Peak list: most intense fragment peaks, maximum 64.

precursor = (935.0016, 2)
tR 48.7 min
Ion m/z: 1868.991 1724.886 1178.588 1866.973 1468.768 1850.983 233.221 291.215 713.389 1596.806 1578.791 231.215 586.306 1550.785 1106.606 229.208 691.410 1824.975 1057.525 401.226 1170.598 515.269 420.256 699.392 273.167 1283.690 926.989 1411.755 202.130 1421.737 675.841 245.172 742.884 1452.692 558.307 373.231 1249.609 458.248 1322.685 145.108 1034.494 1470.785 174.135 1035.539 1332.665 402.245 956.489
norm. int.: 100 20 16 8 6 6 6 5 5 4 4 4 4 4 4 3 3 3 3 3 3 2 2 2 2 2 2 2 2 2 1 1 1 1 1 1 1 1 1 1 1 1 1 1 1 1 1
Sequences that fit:
* (+144.10)-GAQGGAILTGADATVEK(+144.10) with a sodium ion in place of a proton (+21.982 Da); the site is not settled [strong]
Protein: Carbamoyl phosphate synthase small chain (carA, Q50983)
Protein positions: 126-142
Peak annotations:
- 145.108: cleaved tag
- 174.135: a1
- 202.130: b1
- 245.172: a2
- 273.167: b2
- 291.215: y1
- 373.231: a3
- 401.226: b3
- 402.245: y2-H2O
- 420.256: y2
- 458.248: b4
- 515.269: b5
- 558.307: a6
- 586.306: b6
- 691.410: y5
- 699.392: b7
- 1057.525: y9
- 1170.598: y10
- 1178.588: b12
- 1283.690: y11
- 1332.665: b14-H2O
- 1411.755: y13
- 1468.768: y14
- 1550.785: a16
- 1578.791: b16
- 1868.991: parent

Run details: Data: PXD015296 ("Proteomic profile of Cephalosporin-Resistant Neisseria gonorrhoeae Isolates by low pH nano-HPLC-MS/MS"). Species of origin: Neisseria gonorrhoeae. The study compares the whole-cell proteomes of three extended-spectrum cephalosporin-resistant Neisseria gonorrhoeae clinical isolates with the susceptible reference strain ATCC 49226 to explore resistance mechanisms. All four strains were labelled with iTRAQ 4plex, mixed, and fractionated by high-pH reversed-phase chromatography before low-pH nano-LC-MS/MS. Sample details: material: cells; medium: GC agar; time: 20 h growth; extract: whole-cell lysate, tryptic peptides; itraq channels: reference strain ATCC 49226 (114) and three cephalosporin-resistant clinical isolates (115, 116, 117). The proteins had been digested by trypsin. For these measurements the instrument was Q Exactive.